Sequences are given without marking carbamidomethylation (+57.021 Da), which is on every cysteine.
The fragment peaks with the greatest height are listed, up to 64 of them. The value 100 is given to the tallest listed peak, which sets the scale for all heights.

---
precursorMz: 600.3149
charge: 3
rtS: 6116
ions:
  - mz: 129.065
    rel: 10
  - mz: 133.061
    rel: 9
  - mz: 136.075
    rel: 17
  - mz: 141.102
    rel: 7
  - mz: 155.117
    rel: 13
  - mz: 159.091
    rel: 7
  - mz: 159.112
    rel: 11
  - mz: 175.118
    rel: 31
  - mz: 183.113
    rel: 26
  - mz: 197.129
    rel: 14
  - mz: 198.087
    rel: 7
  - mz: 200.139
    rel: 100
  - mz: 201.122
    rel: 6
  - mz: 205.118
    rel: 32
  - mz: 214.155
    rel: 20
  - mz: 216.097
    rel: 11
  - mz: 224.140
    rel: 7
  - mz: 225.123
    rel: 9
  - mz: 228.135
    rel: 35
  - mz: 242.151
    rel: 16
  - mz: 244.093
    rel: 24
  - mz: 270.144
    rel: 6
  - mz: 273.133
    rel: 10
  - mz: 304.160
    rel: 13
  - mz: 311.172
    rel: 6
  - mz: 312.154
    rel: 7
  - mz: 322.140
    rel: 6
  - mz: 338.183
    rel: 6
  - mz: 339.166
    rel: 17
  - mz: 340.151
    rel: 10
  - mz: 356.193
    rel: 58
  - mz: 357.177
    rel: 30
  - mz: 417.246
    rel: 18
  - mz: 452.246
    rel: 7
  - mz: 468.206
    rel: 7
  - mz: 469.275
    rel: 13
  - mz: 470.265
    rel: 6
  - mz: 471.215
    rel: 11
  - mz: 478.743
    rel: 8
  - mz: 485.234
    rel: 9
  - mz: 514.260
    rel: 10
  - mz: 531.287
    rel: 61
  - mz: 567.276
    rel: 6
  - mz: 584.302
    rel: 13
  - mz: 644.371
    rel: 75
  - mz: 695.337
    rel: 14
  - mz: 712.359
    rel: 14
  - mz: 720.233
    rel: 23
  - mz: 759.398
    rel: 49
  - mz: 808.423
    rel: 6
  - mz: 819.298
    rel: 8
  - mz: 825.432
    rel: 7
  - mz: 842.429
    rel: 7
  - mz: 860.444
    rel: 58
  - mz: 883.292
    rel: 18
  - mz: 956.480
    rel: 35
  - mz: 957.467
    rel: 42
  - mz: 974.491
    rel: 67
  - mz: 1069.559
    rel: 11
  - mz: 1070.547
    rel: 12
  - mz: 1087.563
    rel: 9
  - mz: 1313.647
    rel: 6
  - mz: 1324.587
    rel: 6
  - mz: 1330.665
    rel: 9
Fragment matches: y1 (175.118) | y2 (304.160) | y3 (417.246) | y4 (531.287) | y5 (644.371) | y6 (759.398) | y7 (860.444) | y8 (974.491) | y9 (1087.563) | y11 (1330.665) | b2 (228.135) | b3 (356.193) | b4 (469.275) | b5 (584.302) | b6 (712.359) | y4-NH3 (514.260) | y7-H2O (842.429) | y8-H2O (956.480) | y8-NH3 (957.467) | y8-H2O 2+ (478.743) | y9-H2O (1069.559) | y9-NH3 (1070.547) | b3-H2O (338.183) | b3-NH3 (339.166) | b4-NH3 (452.246) | b5-NH3 (567.276) | b6-NH3 (695.337) | b7-NH3 (808.423) | a2 (200.139) | int NT-H2O (198.087) | int LQ-CO (214.155) | int NT (216.097) | int LQ (242.151) | int DQ (244.093) | int QID (357.177) | int DQIN (471.215) | int QIDQ (485.234)
Possible sequences:
1. NLQIDQINTDLNLER [99%]
Modified residues: none
Calculated mass: 1797.9221 Da
Precursor mass error: +0.4 ppm
Share of listed intensity explained: 76%
Cleavages seen: 13 of 14
Neutral mass: 1797.923 Da
Peptide ends: one end was not made by the enzyme

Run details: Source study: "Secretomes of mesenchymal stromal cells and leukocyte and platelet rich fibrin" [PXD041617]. The sample was sourced from Homo sapiens. Conditions of this sample: material: L-PRF conditioned medium; extract: conditioned medium, 3 kDa ultrafiltration. The proteins were cleaved with trypsin. Fragment spectra were generated by HCD and measured on LTQ Orbitrap Elite.